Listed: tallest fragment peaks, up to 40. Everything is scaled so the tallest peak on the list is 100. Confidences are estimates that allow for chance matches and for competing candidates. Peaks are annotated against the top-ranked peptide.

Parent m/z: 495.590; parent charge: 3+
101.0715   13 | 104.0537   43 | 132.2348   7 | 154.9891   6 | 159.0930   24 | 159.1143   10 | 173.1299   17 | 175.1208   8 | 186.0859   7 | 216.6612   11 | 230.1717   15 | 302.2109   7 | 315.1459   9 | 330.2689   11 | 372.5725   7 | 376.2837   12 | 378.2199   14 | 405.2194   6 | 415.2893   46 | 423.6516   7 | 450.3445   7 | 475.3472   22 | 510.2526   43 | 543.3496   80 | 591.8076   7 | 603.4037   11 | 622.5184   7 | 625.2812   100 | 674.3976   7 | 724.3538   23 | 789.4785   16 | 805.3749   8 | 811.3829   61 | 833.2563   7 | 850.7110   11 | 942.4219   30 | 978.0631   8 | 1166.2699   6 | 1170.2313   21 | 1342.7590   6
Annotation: 175.1208 (y1 +R); 510.2526 (y4 +GFM); 625.2812 (y5 +D); 724.3538 (y6 +V); 811.3829 (y7 +S); 942.4219 (y8 +M); 415.2893 (b2 +K(+229.16)G); 543.3496 (b3 +Q); 674.3976 (b4 +M); 330.2689 (a1); 101.0715 (imm(Q)); 104.0537 (imm(M)); 230.1717 (whole tag)
Proposed peptides: {"K(+229.16)GQMSVDGFMR": "98%"}
Molecular formula: C60[13C]4H106N17[15N]O18S2 | Monoisotopic mass: 1483.7478 Da | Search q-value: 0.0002 | Neutral mass: 1483.748 Da | Stretches of unproven order: K1-G2, G8-M10

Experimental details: The sample is from Mus musculus. Sample details: material: brain myelin; mixed conditions: wild type and FA2H knockout at 6, 13 and 17 months. Protease for the digest: trypsin. The instrument was LTQ Orbitrap Velos. Processing: isotope clusters collapsed and converted to charge 1; other peaks left as measured.